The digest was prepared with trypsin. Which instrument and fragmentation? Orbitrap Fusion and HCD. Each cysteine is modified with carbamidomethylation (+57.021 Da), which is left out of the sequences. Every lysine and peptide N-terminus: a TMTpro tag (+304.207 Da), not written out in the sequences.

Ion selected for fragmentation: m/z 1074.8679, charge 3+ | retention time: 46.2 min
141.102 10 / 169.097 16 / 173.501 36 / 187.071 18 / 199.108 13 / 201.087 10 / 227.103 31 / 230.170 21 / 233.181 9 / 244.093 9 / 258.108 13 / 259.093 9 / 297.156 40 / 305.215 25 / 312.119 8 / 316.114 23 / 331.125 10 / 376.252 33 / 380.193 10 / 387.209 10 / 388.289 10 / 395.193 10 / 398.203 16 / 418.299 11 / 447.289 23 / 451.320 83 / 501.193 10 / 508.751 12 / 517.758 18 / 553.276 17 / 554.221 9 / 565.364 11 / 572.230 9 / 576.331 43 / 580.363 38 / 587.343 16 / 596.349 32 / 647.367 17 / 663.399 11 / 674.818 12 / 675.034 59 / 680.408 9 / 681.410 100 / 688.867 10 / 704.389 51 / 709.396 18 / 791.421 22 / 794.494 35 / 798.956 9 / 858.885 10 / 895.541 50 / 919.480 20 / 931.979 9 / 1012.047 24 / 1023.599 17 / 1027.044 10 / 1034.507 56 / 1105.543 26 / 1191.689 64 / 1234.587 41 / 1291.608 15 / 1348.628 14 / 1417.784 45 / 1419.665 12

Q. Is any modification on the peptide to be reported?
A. None to report.

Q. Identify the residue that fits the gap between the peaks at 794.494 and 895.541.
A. The difference is 101.047, which corresponds to threonine (T), residue mass 101.048.

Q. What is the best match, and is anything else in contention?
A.
  AAEQSQDAEGGAGEEAPEPAQTLTEK (confident)

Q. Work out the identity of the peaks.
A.
451.320,y1
580.363,y2
681.410,y3
794.494,y4
895.541,y5
1023.599,y6
1191.689,y8
596.349,y8++
1417.784,y10
709.396,y10++
376.252,b1
447.289,b2
576.331,b3
704.389,b4
791.421,b5
919.480,b6
1034.507,b7
1105.543,b8
1234.587,b9
1291.608,b10
1348.628,b11
1419.665,b12
663.399,y3-H2O
587.343,y8-H2O++
141.102,AP-CO internal
169.097,AP internal
187.071,DA internal
199.108,PE-CO internal
201.087,AE internal
227.103,PE internal
244.093,QD internal
258.108,EQ internal
259.093,EE internal
297.156,PAQ internal
316.114,DAE internal
331.125,SQD internal
395.193,APEP internal
398.203,PAQT internal
305.215,tag ion

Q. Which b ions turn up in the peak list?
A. b1, b2, b3, b4, b5, b6, b7, b8, b9, b10, b11 and b12.

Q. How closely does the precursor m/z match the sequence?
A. Theoretical m/z = 1074.8680, thus error = -0.1 ppm.

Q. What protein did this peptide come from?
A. non-specific serine/threonine protein kinase (Slk, A6JHQ8), residues 559 to 584.